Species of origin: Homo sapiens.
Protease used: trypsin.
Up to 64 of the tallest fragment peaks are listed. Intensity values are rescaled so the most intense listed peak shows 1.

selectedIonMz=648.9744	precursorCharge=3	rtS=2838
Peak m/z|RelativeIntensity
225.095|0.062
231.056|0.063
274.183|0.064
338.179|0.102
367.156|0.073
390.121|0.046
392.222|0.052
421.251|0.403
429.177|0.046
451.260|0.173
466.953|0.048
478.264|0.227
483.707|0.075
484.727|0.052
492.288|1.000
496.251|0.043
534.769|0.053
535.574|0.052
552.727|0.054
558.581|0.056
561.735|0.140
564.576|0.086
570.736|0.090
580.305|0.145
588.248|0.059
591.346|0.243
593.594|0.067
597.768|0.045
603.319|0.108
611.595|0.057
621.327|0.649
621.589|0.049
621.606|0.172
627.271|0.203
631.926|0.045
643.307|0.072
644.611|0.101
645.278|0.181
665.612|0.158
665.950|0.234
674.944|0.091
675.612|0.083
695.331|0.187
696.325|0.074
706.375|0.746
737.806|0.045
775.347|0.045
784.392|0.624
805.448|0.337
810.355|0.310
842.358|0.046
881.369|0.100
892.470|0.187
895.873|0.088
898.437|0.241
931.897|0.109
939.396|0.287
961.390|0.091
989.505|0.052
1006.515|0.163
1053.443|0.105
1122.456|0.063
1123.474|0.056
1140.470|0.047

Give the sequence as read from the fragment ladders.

Since the precursor at m/z 648.9744 has charge 3+, its neutral mass is 1943.901 Da.

y ions read from the C-terminal end; the starting point is water plus a proton (19.018):
y? 478.264: +459.246 = a gap, left open
y? 591.346: +113.082 = L/I
y? 706.375: +115.029 = D
y? 805.448: +99.073 = V
y? 892.470: +87.022 = S
y? 1006.515: +114.045 = N
From the final y ion to the whole peptide (MH+): 938.39 = a gap, left open

b ladder, starting at 1.007 for a proton, read from the N-terminus:
b2 225.095: +224.088 = perhaps H + S (order unknown)
b3 338.179: +113.084 = L/I
b4 451.260: +113.081 = L/I
b5 580.305: +129.045 = E
b6 695.331: +115.026 = D
b7 810.355: +115.024 = D
b8 939.396: +129.041 = E
b9 1053.443: +114.047 = N
b10 1140.470: +87.027 = S

Together the steps give (224.088 Da)LLEDDENSVDL(459.246 Da), with each open stretch written as its mass. Leu and Ile weigh the same, so both are written L.

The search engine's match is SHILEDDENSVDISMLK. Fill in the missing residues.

SH weighs 224.091, for the gap of 224.088.
SMLK weighs 459.252, for the gap of 459.246.
Peptide mass: 1943.915 Da (calculated).

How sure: 99%
Ions assigned: 225.095 b2, 338.179 b3, 451.260 b4, 478.264 y4, 561.735 b10-18^2, 570.736 b10^2, 580.305 b5, 591.346 y5, 643.307 parent-17^3, 695.331 b6, 706.375 y6, 805.448 y7, 810.355 b7, 892.470 y8, 939.396 b8, 1006.515 y9, 1053.443 b9, 1122.456 b10-18, 1140.470 b10